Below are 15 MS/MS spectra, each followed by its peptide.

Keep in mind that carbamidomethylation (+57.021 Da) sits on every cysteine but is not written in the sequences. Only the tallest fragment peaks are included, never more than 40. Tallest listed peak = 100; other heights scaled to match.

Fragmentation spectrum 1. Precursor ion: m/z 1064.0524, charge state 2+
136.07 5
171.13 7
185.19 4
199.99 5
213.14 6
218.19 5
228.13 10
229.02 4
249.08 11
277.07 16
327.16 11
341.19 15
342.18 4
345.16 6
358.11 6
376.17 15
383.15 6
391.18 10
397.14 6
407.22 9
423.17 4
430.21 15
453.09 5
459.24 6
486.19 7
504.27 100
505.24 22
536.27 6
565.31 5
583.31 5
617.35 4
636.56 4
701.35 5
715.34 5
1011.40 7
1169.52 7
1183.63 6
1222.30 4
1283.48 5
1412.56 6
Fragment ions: 407.22 [y3 +PYK], 1011.40 [y8], 1183.63 [y10 +TA], 277.07 [b2 +LY], 617.35 [b5 +INL], 583.31 [y10-H2O 2+], 249.08 [a2], 504.27 [y4 or b4], 136.07 [Imm-Y]
Best match: LYINLVEVTAYQTDPPYK (prob. 0.90)
Monoisotopic mass: 2126.0936 Da
Intensity explained: 42%
Backbone bonds with an ion: 5 of 17
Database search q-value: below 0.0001
Protein match: DUF4382 domain-containing protein (Tery_2785, Q110V8)
Organism: Trichodesmium erythraeum
Residues the ladder does not order: L1-Y2, I3-L5, V6-V8, T9-A10, Y11-P15, P16-K18

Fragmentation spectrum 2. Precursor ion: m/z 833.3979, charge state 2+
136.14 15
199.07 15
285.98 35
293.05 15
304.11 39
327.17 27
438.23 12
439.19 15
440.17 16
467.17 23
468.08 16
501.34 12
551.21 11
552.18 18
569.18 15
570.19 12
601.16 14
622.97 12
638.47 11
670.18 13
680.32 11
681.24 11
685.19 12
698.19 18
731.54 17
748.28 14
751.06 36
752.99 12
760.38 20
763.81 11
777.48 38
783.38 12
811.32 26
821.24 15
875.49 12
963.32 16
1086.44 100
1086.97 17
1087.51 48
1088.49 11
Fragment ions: 760.38 [y6], 875.49 [y7 +D], 438.23 [y7 2+], 1086.44 [y9 +PN], 304.11 [b3 +SSE], 467.17 [b4 +Y], 501.34 [y4-NH3], 285.98 [b3-H2O], 439.19 [a4], 552.18 [a5], 136.14 [Imm-Y]
Best match: SSEYIPNDLEELEK (prob. 0.90)
Monoisotopic mass: 1664.7781 Da
Intensity explained: 38%
Backbone bonds with an ion: 5 of 13
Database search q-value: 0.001
Protein match: Biosynthetic arginine decarboxylase (speA, Q116S0)
Organism: Trichodesmium erythraeum
Residues the ladder does not order: S1-E3, P6-N7, L9-K14

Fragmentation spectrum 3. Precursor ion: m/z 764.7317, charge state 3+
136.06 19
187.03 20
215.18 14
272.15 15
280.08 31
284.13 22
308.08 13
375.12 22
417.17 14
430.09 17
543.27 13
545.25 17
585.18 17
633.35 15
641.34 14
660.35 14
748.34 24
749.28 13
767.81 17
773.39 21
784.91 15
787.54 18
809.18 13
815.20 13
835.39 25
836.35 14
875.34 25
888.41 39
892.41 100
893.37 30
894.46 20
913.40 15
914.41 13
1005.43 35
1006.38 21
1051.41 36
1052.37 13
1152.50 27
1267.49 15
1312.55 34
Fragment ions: 417.17 [y3 +NQR], 545.25 [y4 +K], 660.35 [y5 +D], 773.39 [y6 +L], 888.41 [y7 +D], 1051.41 [y8 +Y], 875.34 [y14 2+], 430.09 [b4], 543.27 [b5 +I], 272.15 [b5 2+], 913.40 [b8 +KEI], 284.13 [b3-H2O], 136.06 [Imm-Y], 1052.37 [y8 isotope]
Best match: ATEQIKEILSQYDLDKNQR (prob. 0.99)
Monoisotopic mass: 2291.1757 Da
Intensity explained: 32%
Backbone bonds with an ion: 9 of 18
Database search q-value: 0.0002
Protein match: Polyribonucleotide nucleotidyltransferase (pnp, Q115K2)
Organism: Trichodesmium erythraeum
Residues the ladder does not order: A1-Q4, K6-I8, L9-Q11, N17-R19

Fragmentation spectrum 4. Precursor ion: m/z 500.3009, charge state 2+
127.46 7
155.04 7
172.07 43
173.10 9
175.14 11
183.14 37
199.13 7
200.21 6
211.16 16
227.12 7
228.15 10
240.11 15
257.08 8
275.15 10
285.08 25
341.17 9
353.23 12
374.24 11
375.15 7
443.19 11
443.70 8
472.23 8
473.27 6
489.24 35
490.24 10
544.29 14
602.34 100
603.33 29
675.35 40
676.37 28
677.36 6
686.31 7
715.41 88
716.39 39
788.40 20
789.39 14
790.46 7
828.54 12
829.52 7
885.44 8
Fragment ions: 175.14 [y1 +R], 489.24 [y4 +NLS], 602.34 [y5 +I], 715.41 [y6 +L], 828.54 [y7 +I], 172.07 [b2 +GN], 285.08 [b3 +I], 472.23 [y4-NH3], 155.04 [b2-NH3], 257.08 [a3], 490.24 [y4 isotope], 603.33 [y5 isotope], 716.39 [y6 isotope], 829.52 [y7 isotope]
Best match: GNILINLSR (prob. 0.99)
Monoisotopic mass: 998.5873 Da
Intensity explained: 56%
Backbone bonds with an ion: 5 of 8
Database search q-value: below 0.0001
Protein match: Tetratricopeptide TPR_2 (Tery_0626, Q118K6)
Organism: Trichodesmium erythraeum
Residues the ladder does not order: G1-N2, N6-S8

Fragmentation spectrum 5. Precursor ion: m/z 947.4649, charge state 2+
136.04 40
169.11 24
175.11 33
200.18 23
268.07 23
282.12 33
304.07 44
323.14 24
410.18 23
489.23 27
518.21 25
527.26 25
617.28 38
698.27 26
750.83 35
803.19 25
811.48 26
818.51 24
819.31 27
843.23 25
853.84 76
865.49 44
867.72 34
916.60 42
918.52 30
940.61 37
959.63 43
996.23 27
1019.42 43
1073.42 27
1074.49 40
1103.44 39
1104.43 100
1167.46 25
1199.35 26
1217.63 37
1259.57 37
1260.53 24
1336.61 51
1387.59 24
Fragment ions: 175.11 [y1 +R], 304.07 [y2 +E], 489.23 [y4 +AN], 818.51 [y7 +TVE], 1103.44 [y10 +GLD], 1259.57 [b12-NH3], 1387.59 [b13-H2O], 136.04 [Imm-Y], 1260.53 [b12-NH3 isotope]
Best match: AYSLQDIGLDTVEANER (prob. 0.90)
Monoisotopic mass: 1892.9116 Da
Intensity explained: 21%
Backbone bonds with an ion: 5 of 16
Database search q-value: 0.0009
Protein match: Riboflavin biosynthesis protein RibBA (ribBA, Q10WC5)
Organism: Trichodesmium erythraeum
Residues the ladder does not order: A1-I7, G8-D10, T11-E13, A14-N15

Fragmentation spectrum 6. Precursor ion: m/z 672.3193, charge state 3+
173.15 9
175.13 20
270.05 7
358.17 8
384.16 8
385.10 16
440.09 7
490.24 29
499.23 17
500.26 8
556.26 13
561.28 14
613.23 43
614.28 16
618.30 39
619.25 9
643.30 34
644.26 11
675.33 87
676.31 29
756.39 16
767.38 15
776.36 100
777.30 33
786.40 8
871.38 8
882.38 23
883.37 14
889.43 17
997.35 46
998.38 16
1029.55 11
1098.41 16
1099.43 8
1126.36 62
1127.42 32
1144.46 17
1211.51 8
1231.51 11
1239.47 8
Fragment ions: 175.13 [y1 +R], 490.24 [y4 +SID], 561.28 [y5 +A], 618.30 [y6 +G], 675.33 [y7 +G], 776.36 [y8 +T], 889.43 [y9 +L], 385.10 [b3 +DRL], 556.26 [b5 +NG], 613.23 [b6 +G], 767.38 [b8 +PG], 384.16 [b8 2+], 882.38 [b9 +D], 997.35 [b10 +D], 1126.36 [b11 +E], 1239.47 [b12 +L], 871.38 [y9-H2O], 1231.51 [y12-NH3], 499.23 [b4 or b10 2+], 614.28 [b6 isotope], 619.25 [y6 isotope], 676.31 [y7 isotope], 777.30 [y8 isotope], 883.37 [b9 isotope], 998.38 [b10 isotope], 1127.42 [b11 isotope]
Best match: DRLNGGPGDDELTGGASIDR (prob. 0.99)
Monoisotopic mass: 2013.9352 Da
Intensity explained: 81%
Backbone bonds with an ion: 13 of 19
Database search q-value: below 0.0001
Protein match: Hemolysin-type calcium-binding region (Tery_2055, Q113M8)
Organism: Trichodesmium erythraeum
Residues the ladder does not order: D1-L3, N4-G5, P7-G8, S17-D19

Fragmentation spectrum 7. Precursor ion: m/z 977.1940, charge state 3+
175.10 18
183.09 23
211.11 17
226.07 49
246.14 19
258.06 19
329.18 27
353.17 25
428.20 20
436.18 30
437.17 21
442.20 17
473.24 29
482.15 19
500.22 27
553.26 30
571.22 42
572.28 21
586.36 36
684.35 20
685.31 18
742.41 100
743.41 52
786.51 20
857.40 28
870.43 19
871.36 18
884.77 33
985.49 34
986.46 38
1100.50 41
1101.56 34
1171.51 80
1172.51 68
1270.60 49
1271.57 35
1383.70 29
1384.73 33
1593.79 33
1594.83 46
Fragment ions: 175.10 [y1 +R], 246.14 [y2 +A], 473.24 [y4 +QV], 586.36 [y5 +I], 742.41 [y7 +GV], 857.40 [y8 +D], 985.49 [y9 +Q], 1100.50 [y10 +D], 1171.51 [y11 +A], 1270.60 [y12 +V], 1383.70 [y13 +L], 1593.79 [y15 +PI], 500.22 [b4], 571.22 [b5 +A], 684.35 [b6 +I], 870.43 [b8 +AD], 353.17 [b3-H2O], 482.15 [b4-H2O], 553.26 [b5-H2O], 572.28 [b5 isotope], 743.41 [y7 isotope], 1101.56 [y10 isotope], 1271.57 [y12 isotope]
Best match: ELQEAIADLQPQPILVADQDGVIQVAR (prob. 0.99)
Monoisotopic mass: 2928.5557 Da
Intensity explained: 62%
Backbone bonds with an ion: 16 of 26
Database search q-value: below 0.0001
Protein match: 1-deoxy-D-xylulose 5-phosphate reductoisomerase (dxr, Q119E5)
Organism: Trichodesmium erythraeum
Residues the ladder does not order: E1-E4, A7-D8, L9-Q12, P13-I14, G21-V22, Q24-V25

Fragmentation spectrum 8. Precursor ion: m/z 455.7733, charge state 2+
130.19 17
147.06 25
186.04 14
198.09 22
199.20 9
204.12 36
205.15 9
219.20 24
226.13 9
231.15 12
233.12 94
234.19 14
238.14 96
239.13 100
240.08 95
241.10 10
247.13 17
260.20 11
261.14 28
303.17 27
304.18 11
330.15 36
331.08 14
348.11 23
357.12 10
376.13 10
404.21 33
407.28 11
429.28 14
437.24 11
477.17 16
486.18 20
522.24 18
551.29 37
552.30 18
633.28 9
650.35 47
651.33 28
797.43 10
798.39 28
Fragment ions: 147.06 [y1 +K], 204.12 [y2 +G], 303.17 [y3 +V], 404.21 [y4 +T], 551.29 [y5 +F], 650.35 [y6 +V], 797.43 [y7 +F], 261.14 [b2 +LF], 186.04 [y2-H2O], 233.12 [a2], 552.30 [y5 isotope]
Best match: LFVFTVGK (prob. 0.99)
Monoisotopic mass: 909.5324 Da
Intensity explained: 34%
Backbone bonds with an ion: 7 of 7
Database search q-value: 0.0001
Protein match: FAD dependent oxidoreductase (Tery_4956, Q10V54)
Organism: Trichodesmium erythraeum
Residues the ladder does not order: none

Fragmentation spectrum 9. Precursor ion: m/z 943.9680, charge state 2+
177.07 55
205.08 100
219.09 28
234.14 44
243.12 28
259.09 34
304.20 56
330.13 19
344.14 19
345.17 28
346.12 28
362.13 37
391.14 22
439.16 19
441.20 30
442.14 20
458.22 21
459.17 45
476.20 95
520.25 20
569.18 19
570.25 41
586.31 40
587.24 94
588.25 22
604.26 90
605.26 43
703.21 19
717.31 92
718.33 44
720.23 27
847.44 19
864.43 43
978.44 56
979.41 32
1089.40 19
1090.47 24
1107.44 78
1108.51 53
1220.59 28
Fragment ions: 234.14 [y2 +SK], 362.13 [y3 +Q], 476.20 [y4 +N], 604.26 [y5 +Q], 717.31 [y6 +I], 864.43 [y7 +F], 978.44 [y8 +N], 1107.44 [y9 +E], 1220.59 [y10 +I], 205.08 [b2 +GF], 304.20 [b3 +V], 344.14 [y3-H2O], 345.17 [y3-NH3], 458.22 [y4-H2O], 459.17 [y4-NH3], 587.24 [y5-NH3], 847.44 [y7-NH3], 1089.40 [y9-H2O], 1090.47 [y9-NH3], 177.07 [a2], 588.25 [y5-NH3 isotope], 605.26 [y5 isotope], 718.33 [y6 isotope], 979.41 [y8 isotope], 1108.51 [y9 isotope]
Best match: GFVFDTIENFIQNQSK (prob. 0.99)
Monoisotopic mass: 1885.9210 Da
Intensity explained: 76%
Backbone bonds with an ion: 11 of 15
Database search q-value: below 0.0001
Protein match: Nephrocystin 3-like N-terminal domain-containing protein (Tery_3205, Q10ZJ9)
Organism: Trichodesmium erythraeum
Residues the ladder does not order: G1-F2, F4-T6, S15-K16

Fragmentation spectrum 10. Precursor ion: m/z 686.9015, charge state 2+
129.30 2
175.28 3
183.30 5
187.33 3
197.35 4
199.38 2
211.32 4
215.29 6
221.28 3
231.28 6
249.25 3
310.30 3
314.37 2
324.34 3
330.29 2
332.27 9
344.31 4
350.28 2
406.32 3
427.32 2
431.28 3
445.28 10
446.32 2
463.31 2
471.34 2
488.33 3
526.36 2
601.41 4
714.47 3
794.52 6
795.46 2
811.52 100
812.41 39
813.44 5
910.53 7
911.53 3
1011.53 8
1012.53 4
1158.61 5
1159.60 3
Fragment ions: 175.28 [y1 +R], 488.33 [y4 +NQA], 601.41 [y5 +I], 714.47 [y6 +L], 811.52 [y7 +P], 406.32 [y7 2+], 910.53 [y8 +V], 1011.53 [y9 +T], 1158.61 [y10 +F], 215.29 [b2 +LT], 463.31 [b4 +FT], 471.34 [y4-NH3], 794.52 [y7-NH3], 197.35 [b2-H2O], 344.31 [b3-H2O], 445.28 [b4-H2O], 187.33 [a2], 446.32 [b4-H2O isotope], 795.46 [y7-NH3 isotope], 812.41 [y7 isotope], 911.53 [y8 isotope], 1012.53 [y9 isotope], 1159.60 [y10 isotope]
Best match: LTFTVPLINQAR (prob. 0.99)
Monoisotopic mass: 1371.7874 Da
Intensity explained: 79%
Backbone bonds with an ion: 8 of 11
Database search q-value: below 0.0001
Protein match: 6-phosphogluconolactonase (pgl, Q118T7)
Organism: Trichodesmium erythraeum
Residues the ladder does not order: L1-T2, N9-A11

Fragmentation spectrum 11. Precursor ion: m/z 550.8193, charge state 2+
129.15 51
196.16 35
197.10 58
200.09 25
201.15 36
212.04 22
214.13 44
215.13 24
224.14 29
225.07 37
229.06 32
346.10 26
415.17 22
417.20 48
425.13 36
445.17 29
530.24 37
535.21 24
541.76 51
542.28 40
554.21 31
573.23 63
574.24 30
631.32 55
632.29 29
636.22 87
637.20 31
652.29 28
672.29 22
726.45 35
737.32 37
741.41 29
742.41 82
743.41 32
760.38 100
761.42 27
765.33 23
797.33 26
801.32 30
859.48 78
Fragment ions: 346.10 [y3 +QAK], 417.20 [y4 +A], 530.24 [y5 +L], 631.32 [y6 +T], 760.38 [y7 +E], 859.48 [y8 +V], 129.15 [y1-H2O], 200.09 [y2-H2O], 224.14 [b2-H2O], 225.07 [b2-NH3], 214.13 [a2], 541.76 [prec-H2O 2+], 632.29 [y6 isotope], 761.42 [y7 isotope]
Best match: QLVETLAQAK (prob. 0.99)
Monoisotopic mass: 1099.6237 Da
Intensity explained: 40%
Backbone bonds with an ion: 6 of 9
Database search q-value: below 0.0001
Protein match: Nucleoside triphosphate pyrophosphatase (Tery_0163, Q11A17)
Organism: Trichodesmium erythraeum
Residues the ladder does not order: Q1-L2, Q8-K10

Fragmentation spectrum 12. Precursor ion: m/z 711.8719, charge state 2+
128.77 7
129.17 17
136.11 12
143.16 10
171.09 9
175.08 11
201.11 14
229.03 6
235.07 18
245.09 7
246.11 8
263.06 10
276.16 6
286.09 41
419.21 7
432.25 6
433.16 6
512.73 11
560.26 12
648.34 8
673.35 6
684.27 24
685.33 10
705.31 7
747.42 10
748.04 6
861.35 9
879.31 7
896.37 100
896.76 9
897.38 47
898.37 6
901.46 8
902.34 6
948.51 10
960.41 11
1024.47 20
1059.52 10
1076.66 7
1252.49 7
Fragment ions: 175.08 [y1 +R], 684.27 [y6], 896.37 [y8 +PD], 1024.47 [y9 +K], 512.73 [y9 2+], 1252.49 [y11 +DI], 171.09 [b2 +AV], 286.09 [b3 +D], 879.31 [y8-NH3], 560.26 [y10-H2O 2+], 143.16 [a2], 136.11 [Imm-Y], 685.33 [y6 isotope]
Best match: AVDIKPDFAGAYR (prob. 0.99)
Monoisotopic mass: 1421.7303 Da
Intensity explained: 50%
Backbone bonds with an ion: 6 of 12
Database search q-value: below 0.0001
Protein match: Glycosyl transferase, family 2 (Tery_2707, Q111C8)
Organism: Trichodesmium erythraeum
Residues the ladder does not order: A1-V2, P6-D7, F8-Y12

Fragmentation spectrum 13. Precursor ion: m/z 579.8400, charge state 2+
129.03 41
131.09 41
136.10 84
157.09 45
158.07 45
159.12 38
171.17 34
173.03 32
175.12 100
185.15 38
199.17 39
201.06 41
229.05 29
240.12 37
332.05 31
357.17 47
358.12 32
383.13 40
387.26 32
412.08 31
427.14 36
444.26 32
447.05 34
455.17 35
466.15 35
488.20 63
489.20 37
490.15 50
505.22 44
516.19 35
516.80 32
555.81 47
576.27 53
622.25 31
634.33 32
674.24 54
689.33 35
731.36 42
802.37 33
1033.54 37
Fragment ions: 505.22 [y5], 576.27 [y6 +A], 689.33 [y7 +L], 802.37 [y8 +L], 185.15 [b2 +LA], 357.17 [b4 +TA], 129.03 [y1-H2O], 157.09 [a2]
Best match: LATALLAAADTK (prob. 0.90)
Monoisotopic mass: 1157.6656 Da
Intensity explained: 20%
Backbone bonds with an ion: 5 of 11
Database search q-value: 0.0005
Protein match: Tetratricopeptide TPR_2 (Tery_3796, Q10Y32)
Organism: Trichodesmium erythraeum
Residues the ladder does not order: L1-A2, T3-A4, A8-K12

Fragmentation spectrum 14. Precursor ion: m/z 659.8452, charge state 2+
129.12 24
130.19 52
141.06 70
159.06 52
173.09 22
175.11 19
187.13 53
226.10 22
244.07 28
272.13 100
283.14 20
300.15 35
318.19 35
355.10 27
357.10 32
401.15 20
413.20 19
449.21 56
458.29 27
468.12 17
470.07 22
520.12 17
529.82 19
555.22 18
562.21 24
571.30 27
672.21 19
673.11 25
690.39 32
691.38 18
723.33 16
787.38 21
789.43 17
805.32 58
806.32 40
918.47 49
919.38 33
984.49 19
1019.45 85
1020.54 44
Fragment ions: 318.19 [y3 +GNK], 449.21 [y4 +M], 562.21 [y5 +L], 690.39 [y6 +Q], 805.32 [y7 +D], 918.47 [y8 +I], 1019.45 [y9 +T], 300.15 [b2 +LW], 401.15 [b3 +T], 129.12 [y1-H2O], 244.07 [y2-NH3], 787.38 [y7-H2O], 283.14 [b2-NH3], 984.49 [b8-NH3], 272.13 [a2], 159.06 [Imm-W], 691.38 [y6 isotope], 919.38 [y8 isotope], 1020.54 [y9 isotope]
Best match: LWTIDQLMGNK (prob. 0.99)
Monoisotopic mass: 1317.6751 Da
Intensity explained: 57%
Backbone bonds with an ion: 7 of 10
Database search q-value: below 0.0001
Protein match: AMP-dependent synthetase and ligase (Tery_3820, Q10Y10)
Organism: Trichodesmium erythraeum
Residues the ladder does not order: L1-W2, G9-K11

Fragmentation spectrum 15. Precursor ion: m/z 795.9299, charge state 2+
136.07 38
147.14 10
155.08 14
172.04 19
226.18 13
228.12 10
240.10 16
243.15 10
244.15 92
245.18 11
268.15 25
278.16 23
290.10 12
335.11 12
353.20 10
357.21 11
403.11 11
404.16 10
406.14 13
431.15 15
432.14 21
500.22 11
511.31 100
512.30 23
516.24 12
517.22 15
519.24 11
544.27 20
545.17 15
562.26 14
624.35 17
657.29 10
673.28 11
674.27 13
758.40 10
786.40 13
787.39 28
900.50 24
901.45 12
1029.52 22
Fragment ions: 147.14 [y1 +K], 244.15 [y2 +P], 357.21 [y3 +I], 511.31 [y5 +PG], 624.35 [y6 +L], 900.50 [y8 +LY], 1029.52 [y9 +E], 172.04 [b2 +GN], 335.11 [b3 +Y], 562.26 [b5 +NL], 226.18 [y2-H2O], 155.08 [b2-NH3], 431.15 [b4-H2O], 432.14 [b4-NH3], 544.27 [b5-H2O], 673.28 [b6-H2O], 674.27 [b6-NH3], 786.40 [b7-H2O], 136.07 [Imm-Y], 512.30 [y5 isotope], 901.45 [y8 isotope]
Best match: GNYNLELYLPGIPK (prob. 0.99)
Monoisotopic mass: 1589.8453 Da
Intensity explained: 66%
Backbone bonds with an ion: 9 of 13
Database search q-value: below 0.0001
Protein match: arsenite-transporting ATPase (Tery_0013, Q11AD6)
Organism: Trichodesmium erythraeum
Residues the ladder does not order: G1-N2, N4-L5, L7-Y8, P10-G11

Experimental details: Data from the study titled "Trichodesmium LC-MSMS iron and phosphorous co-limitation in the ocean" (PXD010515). organism=Trichodesmium erythraeum IMS101. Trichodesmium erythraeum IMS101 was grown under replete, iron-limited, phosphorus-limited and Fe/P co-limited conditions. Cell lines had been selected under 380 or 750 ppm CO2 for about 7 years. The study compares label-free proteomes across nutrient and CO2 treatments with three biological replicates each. The sample: strain: IMS101. Cleaved with trypsin. What were the spectra measured on? Orbitrap Fusion. MS2 resolution: low (0.5 m/z tolerance).